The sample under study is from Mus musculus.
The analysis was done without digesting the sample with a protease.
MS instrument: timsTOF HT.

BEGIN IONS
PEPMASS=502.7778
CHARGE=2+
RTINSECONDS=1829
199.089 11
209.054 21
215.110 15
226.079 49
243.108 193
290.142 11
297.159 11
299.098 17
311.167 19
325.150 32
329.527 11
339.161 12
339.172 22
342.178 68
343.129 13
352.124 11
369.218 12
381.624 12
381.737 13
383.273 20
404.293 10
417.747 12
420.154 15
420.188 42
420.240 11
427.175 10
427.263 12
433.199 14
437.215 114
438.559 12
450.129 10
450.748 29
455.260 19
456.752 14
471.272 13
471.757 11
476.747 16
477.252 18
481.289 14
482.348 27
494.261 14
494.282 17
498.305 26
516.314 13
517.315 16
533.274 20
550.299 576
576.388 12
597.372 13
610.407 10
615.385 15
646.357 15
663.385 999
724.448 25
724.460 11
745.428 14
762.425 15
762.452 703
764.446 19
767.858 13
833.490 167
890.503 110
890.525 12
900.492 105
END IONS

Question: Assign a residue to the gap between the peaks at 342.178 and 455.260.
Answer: gap=113.082; residue=leucine or isoleucine (L/I); residue mass=113.084

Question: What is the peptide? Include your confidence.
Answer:
- NGAVLLRDF | high

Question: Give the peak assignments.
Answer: b3-NH3 at 226.079, b3 at 243.108, b4-NH3 at 325.150, b4 at 342.178, y3-NH3 at 420.188, b8++ at 420.240, y3 at 437.215, b5 at 455.260, int VLLR at 482.348, prec-NH3++ at 494.261, int LLRD at 498.305, y4-NH3 at 533.274, y4 at 550.299, y5-NH3 at 646.357, y5 at 663.385, b7 at 724.448, y6-NH3 at 745.428, y6 at 762.452, y7 at 833.490, y8 at 890.503

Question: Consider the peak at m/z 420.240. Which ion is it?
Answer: The peak at m/z 420.240 belongs to b8++, i.e. the first 8 residues (NGAVLLRD), charge 2+.